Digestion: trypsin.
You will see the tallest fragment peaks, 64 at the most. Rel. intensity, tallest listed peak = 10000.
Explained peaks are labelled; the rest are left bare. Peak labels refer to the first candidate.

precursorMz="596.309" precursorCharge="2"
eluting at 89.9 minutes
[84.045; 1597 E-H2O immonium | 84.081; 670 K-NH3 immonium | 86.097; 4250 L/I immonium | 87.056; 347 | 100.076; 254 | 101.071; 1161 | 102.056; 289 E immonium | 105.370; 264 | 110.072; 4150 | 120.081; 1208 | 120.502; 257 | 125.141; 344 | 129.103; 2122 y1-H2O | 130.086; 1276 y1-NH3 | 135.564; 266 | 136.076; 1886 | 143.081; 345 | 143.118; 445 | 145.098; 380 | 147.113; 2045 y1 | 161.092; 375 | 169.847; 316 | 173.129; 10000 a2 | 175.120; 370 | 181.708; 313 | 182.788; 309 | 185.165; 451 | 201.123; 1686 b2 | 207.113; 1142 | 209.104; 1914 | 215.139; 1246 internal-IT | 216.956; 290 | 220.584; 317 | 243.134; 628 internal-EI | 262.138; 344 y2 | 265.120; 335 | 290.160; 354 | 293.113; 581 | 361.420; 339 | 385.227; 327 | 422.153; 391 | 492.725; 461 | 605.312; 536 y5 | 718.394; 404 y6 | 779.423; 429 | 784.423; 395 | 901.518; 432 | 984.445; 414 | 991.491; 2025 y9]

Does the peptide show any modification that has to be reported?
The answer is no.

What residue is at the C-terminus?
Lysine (K)

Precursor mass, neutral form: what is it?
Computed: 1190.603 Da. Method: (m/z − 1.00728) × 2.

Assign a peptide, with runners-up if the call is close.
TVGSEITELDK - 99%

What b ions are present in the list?
b2.

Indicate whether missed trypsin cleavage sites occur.
No.

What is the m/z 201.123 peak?
m/z 201.123 is due to b2, that is, the first 2 residues (TV), charge 1+.